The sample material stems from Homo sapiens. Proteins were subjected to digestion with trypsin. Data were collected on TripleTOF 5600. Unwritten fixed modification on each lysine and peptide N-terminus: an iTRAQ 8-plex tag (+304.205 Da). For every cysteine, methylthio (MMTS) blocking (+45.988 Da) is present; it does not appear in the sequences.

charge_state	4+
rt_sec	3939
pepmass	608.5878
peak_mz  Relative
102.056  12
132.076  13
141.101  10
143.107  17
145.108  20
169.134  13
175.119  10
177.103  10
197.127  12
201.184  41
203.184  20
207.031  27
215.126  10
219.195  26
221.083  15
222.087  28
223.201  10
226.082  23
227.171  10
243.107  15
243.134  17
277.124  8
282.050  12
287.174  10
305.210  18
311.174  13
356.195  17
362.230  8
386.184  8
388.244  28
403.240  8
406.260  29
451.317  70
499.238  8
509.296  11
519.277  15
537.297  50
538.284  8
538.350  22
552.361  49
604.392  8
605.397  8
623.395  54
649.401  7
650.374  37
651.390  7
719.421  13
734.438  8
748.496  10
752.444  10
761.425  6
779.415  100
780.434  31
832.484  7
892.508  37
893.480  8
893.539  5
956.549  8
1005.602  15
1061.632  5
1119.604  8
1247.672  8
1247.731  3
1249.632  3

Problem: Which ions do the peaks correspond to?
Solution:
- 451.317: y1 +K
- 552.361: y2 +T
- 623.395: y3 +A
- 752.444: y4 +E
- 956.549: y6 +GF
- 406.260: b1 +T
- 537.297: b2 +M
- 650.374: b3 +L
- 779.415: b4 +E
- 892.508: b5 +L
- 1005.602: b6 +L
- 605.397: y3-H2O
- 734.438: y4-H2O
- 761.425: b4-H2O
- 509.296: a2
- 243.107: NQ internal
- 243.134: LE internal
- 102.056: imm(E)
- 305.210: tag ion

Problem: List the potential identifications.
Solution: TMLELLNQLDGFEATK, 0.99